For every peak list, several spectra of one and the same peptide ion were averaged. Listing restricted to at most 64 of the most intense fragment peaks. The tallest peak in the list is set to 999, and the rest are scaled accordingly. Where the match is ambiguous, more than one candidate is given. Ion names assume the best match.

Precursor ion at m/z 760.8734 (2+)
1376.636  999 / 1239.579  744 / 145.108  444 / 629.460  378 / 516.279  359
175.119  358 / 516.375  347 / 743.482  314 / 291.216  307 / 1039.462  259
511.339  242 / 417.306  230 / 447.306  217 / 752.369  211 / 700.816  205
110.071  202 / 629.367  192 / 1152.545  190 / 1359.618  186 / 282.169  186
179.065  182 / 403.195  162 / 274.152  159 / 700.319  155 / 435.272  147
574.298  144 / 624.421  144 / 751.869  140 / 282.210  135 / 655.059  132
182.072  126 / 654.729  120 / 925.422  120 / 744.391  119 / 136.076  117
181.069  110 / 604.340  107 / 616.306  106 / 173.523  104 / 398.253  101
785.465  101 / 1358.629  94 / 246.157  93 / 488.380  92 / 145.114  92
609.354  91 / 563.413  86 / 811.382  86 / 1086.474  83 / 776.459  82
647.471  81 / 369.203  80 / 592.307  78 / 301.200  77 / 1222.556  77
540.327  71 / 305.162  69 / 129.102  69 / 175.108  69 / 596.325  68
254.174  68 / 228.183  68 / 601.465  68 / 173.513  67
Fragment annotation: 175.12 y1 +R | 435.27 y3 +LF | 811.38 y6 +C(cam)SE | 925.42 y7 +N | 1039.46 y8 +N | 1152.55 y9 +L | 1239.58 y10 +S | 282.17 b1 +(itraq4)-H | 369.20 b2 +S | 596.33 b4 +LN | 1086.47 b8 | 305.16 y2-NH3 | 1222.56 y10-NH3 | 254.17 a1 | 751.87 precursor-H2O^2 | 752.37 precursor-NH3^2 | 110.07 immonium H | 145.11 intact tag
Peptide call: (itraq4)-HSLNNC(cam)SELFR
Assignment confidence: 0.99
Could also be: none found
Mods: an iTRAQ 4-plex tag on the N-terminus and carbamidomethylation on C6
Molecular formula: C61[13C]3H101N20[15N]O20S
Theoretical neutral mass: 1519.7323 Da
Order not fixed by the main ion series: C6-E8, L9-F10

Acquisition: Sample organism: Plasmodium falciparum. Precursor fragmentation: HCD.